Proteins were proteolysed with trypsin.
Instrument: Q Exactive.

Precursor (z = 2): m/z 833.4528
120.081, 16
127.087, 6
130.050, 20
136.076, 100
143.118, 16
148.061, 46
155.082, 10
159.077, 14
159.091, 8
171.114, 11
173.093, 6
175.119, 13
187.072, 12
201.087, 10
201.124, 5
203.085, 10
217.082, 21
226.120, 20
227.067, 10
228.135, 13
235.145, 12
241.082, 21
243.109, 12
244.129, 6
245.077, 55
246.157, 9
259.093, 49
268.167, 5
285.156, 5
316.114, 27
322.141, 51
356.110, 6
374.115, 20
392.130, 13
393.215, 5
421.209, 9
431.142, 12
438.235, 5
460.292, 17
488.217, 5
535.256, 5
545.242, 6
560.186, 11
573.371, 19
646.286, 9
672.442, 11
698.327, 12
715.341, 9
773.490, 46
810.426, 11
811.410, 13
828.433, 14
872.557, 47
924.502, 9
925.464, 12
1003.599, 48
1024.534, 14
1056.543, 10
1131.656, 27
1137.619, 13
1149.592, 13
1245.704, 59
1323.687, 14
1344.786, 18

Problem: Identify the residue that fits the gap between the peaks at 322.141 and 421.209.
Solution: The spacing comes out at 99.068. That corresponds to valine (V), residue mass 99.068.

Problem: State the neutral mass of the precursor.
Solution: By the relation M = (m/z − 1.00728) × 2, M is 1664.891 Da.

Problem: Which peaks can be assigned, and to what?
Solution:
y1+	175.119
y2+	246.157
y4+	460.292
y5+	573.371
y6+	672.442
y7+	773.490
y8+	872.557
y9+	1003.599
y10+	1131.656
y11+	1245.704
b2+	159.077
b3+	322.141
b4+	421.209
b5+	535.256
b6-NH3+	646.286
a4+	393.215
int(VT)	201.124
int(NQ)	243.109
immonium Y	136.076

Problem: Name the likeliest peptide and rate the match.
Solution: {"SAYVNQMVTVLTLAR": "99%"}

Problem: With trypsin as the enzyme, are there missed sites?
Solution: No missed cleavages.

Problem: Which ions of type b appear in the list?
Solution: b2, b3, b4 and b5.

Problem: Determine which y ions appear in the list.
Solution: y1, y2, y4, y5, y6, y7, y8, y9, y10 and y11.